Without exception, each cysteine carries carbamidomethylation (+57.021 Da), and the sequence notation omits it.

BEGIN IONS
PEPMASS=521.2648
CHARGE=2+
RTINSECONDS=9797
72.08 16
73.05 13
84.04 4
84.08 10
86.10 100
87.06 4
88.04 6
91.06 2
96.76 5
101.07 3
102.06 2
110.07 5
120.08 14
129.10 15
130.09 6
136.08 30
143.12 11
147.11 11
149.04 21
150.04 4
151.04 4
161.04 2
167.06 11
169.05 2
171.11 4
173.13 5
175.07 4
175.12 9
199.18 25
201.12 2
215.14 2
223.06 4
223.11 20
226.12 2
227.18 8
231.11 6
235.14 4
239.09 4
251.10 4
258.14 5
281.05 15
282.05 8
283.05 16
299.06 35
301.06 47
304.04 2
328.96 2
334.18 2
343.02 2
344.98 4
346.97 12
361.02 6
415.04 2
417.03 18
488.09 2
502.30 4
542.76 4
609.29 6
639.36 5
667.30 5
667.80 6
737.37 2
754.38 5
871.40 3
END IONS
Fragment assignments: 147.11 = y1 +K | 609.29 = y5 | 171.11 = b2 +GL | 334.18 = b3 +Y | 129.10 = y1-H2O | 130.09 = y1-NH3 | 258.14 = y2-H2O | 143.12 = a2 | 72.08 = imm(V) | 84.04 = imm(E-H2O) | 84.08 = imm(K-NH3) | 86.10 = imm(L/I) | 102.06 = imm(E) | 120.08 = imm(F) | 136.08 = imm(Y)
Proposed peptide: GLYVFGEEK
How sure: 0.95
Alternatives: n/a
Formula: C49H72N10O15
Error: -2.7 ppm
Intensity explained: 38%
Backbone bonds with an ion: 4 of 8
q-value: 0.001
Protein match: Luciferin 4-monooxygenase (TRIADDRAFT_18552, B3RJ98)
Observed mass: 1040.515 Da

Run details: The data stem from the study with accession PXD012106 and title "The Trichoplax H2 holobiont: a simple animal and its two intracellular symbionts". The sample was sourced from Trichoplax sp. H2. The sample: material: whole animals. Digestion was done with trypsin. The instrument was Q Exactive, and the fragmentation method was HCD.